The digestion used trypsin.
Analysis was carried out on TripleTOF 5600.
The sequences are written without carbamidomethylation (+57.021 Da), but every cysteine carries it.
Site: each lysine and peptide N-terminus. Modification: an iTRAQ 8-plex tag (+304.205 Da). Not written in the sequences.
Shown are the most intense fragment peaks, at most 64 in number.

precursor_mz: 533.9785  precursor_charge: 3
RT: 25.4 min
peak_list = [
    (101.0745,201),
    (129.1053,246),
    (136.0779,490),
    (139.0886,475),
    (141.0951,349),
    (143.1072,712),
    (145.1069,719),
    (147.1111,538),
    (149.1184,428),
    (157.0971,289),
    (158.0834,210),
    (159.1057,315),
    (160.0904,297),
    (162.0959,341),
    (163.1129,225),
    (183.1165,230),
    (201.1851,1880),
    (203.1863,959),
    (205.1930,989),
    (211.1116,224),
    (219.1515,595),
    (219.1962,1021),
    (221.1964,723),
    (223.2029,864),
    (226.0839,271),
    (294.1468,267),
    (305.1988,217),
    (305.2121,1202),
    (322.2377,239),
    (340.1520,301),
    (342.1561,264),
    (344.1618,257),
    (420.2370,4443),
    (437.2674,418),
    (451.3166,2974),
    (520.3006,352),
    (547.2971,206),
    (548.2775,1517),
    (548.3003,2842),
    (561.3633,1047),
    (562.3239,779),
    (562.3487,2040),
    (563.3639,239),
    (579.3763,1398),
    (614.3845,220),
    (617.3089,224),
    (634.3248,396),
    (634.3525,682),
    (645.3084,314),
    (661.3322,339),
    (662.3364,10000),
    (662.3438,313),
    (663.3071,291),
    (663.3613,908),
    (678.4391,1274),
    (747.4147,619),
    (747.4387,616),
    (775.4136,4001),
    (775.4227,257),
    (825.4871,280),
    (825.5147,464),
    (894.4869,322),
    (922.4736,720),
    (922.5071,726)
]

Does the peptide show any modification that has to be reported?
The answer is no.

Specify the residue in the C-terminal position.
Residue: lysine (K).

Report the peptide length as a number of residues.
Length: 8 residues.

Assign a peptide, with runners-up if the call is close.
DQNIFVQK, 0.99

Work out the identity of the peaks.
{"y1": 451.32, "y2": 579.38, "y3": 678.44, "y4": 825.51, "b1": 420.24, "b2": 548.30, "b3": 662.34, "b4": 775.42, "b5": 922.51, "y2-H2O": 561.36, "y2-NH3": 562.35, "b3-NH3": 645.31, "a2": 520.30, "a3": 634.35, "tag ion": 305.21}

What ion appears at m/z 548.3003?
Identity of m/z 548.3003: b2 - the first 2 residues (DQ), charge 1+.

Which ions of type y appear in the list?
y1, y2, y3 and y4.